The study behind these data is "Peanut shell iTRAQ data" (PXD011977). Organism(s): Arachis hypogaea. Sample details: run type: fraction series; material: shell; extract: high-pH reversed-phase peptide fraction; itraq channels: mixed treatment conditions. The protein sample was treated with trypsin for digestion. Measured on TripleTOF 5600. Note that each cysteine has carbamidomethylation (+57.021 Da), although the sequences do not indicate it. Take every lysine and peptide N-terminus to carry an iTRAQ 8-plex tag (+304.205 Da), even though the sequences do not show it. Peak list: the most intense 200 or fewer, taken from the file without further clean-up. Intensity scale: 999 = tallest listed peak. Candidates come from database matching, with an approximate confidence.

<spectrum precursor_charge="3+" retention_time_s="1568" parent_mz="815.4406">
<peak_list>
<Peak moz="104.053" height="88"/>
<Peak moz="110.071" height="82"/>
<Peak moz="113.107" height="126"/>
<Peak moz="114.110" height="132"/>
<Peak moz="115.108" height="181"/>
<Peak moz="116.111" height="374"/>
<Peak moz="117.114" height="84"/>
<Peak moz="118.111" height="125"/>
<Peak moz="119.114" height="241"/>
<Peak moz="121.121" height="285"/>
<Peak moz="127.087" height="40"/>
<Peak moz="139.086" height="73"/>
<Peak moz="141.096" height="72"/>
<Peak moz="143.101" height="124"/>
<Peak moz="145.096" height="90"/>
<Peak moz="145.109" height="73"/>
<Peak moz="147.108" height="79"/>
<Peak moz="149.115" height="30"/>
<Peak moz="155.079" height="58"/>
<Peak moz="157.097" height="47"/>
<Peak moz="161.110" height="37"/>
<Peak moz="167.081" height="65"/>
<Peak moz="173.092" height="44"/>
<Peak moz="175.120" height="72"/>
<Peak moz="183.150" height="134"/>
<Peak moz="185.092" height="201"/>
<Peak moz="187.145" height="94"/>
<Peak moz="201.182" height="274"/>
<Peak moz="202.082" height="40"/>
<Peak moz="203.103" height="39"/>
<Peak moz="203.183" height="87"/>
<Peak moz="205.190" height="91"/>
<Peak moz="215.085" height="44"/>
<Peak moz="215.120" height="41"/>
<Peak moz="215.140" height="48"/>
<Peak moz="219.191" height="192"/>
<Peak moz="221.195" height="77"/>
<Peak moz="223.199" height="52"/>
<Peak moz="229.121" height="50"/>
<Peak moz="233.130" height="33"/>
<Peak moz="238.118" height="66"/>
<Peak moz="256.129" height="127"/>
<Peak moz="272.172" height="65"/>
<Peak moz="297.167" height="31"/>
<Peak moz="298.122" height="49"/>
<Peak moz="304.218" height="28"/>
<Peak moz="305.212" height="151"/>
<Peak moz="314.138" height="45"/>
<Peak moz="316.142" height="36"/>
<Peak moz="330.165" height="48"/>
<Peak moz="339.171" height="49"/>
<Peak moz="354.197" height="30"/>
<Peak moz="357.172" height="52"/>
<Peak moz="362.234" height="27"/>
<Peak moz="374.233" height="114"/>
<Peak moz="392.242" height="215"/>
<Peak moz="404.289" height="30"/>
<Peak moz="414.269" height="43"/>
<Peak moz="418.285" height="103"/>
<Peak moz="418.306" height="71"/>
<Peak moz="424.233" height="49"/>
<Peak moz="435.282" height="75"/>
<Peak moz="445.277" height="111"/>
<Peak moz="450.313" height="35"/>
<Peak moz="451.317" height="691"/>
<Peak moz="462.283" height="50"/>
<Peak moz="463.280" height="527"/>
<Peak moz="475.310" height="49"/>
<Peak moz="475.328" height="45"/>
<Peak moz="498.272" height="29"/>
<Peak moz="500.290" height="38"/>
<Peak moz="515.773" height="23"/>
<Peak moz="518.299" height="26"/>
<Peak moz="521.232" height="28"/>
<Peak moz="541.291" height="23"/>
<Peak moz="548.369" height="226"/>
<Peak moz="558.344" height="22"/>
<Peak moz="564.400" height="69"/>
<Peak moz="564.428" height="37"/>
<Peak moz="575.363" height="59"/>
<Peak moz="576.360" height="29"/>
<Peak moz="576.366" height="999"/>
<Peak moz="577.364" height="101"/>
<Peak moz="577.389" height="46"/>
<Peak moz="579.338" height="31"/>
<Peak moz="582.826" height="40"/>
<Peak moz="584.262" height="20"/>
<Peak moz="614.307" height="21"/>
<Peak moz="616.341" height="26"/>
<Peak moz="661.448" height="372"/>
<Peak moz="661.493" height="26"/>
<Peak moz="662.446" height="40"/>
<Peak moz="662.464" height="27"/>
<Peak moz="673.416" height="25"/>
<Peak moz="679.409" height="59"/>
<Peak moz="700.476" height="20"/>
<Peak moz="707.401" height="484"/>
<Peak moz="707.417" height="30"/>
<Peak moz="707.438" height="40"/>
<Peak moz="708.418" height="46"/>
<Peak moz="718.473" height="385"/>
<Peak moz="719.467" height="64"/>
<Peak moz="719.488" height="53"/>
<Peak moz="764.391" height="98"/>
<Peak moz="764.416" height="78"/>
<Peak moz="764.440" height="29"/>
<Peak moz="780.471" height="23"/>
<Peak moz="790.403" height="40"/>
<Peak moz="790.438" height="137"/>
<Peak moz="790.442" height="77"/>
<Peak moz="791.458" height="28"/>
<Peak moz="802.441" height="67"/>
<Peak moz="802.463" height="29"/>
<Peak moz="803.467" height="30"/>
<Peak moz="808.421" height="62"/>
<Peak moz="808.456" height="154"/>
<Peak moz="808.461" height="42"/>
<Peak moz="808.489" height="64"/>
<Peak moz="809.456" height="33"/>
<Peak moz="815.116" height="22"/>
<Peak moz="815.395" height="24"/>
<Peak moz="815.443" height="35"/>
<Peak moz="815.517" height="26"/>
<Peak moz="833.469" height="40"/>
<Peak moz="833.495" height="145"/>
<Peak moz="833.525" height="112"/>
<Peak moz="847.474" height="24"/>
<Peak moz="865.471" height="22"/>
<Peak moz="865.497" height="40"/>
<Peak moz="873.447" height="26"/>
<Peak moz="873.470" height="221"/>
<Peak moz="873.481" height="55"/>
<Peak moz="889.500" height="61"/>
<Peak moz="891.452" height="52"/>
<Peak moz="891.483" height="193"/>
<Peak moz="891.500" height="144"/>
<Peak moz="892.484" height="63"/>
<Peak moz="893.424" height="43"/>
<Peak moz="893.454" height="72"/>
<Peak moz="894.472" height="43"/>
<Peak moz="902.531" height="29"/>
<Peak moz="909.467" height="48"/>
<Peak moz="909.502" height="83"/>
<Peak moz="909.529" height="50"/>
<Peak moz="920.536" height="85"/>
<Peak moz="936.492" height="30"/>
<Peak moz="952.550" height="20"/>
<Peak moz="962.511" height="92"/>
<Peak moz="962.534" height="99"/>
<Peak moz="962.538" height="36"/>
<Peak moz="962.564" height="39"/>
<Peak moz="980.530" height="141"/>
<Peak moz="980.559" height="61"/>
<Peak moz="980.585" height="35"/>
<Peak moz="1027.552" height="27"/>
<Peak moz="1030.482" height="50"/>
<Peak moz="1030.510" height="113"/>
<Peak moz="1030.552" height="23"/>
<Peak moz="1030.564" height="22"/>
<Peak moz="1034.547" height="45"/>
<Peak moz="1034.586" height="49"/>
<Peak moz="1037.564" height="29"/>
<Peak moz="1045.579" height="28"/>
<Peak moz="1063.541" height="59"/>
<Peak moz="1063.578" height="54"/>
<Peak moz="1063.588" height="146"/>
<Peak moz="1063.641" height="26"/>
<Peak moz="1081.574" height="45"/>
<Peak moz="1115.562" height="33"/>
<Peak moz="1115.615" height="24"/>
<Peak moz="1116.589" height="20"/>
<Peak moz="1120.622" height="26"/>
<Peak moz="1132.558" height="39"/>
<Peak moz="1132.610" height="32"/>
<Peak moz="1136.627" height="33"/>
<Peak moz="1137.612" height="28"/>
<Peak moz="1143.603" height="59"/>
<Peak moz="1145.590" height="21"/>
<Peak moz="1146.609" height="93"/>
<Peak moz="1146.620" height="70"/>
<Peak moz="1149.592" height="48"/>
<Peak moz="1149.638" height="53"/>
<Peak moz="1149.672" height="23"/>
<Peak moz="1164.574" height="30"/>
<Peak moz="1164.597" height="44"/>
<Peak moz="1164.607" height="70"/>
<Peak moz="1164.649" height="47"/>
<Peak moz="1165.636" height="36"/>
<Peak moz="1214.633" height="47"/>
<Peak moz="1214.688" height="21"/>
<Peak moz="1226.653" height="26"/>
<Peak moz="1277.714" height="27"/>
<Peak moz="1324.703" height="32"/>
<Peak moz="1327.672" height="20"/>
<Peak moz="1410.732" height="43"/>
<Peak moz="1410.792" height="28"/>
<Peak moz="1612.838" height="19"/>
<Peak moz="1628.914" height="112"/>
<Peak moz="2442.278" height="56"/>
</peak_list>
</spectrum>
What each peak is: 576.366: b_3; 451.317: y_1; 463.280: b_2; 707.401: b_4; 718.473: y_4; 116.111: reporter; 661.448: y_3; 121.121: reporter; 119.114: reporter; 548.369: a_3; 392.242: b_1; 185.092: internal TT-H2O; 891.483: b_6-H2O; 115.108: reporter; 808.456: b_5; 305.212: whole tag; 833.495: y_5; 980.530: b_7; 114.110: reporter; 113.107: reporter; 118.111: reporter; 445.277: b_2-H2O; 962.534: b_7-H2O; 187.145: internal TL-CO; 145.096: internal TA-CO; 104.053: Imm-M; 920.536: y_6; 117.114: reporter; 909.502: b_6; 790.442: b_5-H2O; 435.282: a_2; 1164.607: b_9-H2O; 564.400: y_2; 892.484: b_6-H2O iso1; 679.409: a_4; 155.079: internal GP; 1063.578: b_8-H2O; 1034.586: y_7; 1149.592: y_8; 330.165: internal TLD; 215.140: internal TL; 1081.574: b_8; 173.092: internal TA; 1410.732: b_11; 127.087: internal GP-CO; 662.446: y_3 iso1; 202.082: internal NS; 1132.558: y_8-NH3; 203.103: internal TT; 815.443: precursor^3; 809.456: b_5 iso1; 902.531: y_6-H2O; 1277.714: b_10-H2O; 558.344: b_3-H2O
Candidate peptides:
1. SAIMTTATTLDNSN(deam)GPIK: high, 99%
Mods: deamidation on N14 | Error: -3.7 ppm | Explained intensity: 52% | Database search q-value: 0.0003 | Neutral mass: 2443.300 Da | Residues the ladder does not order: T9-L10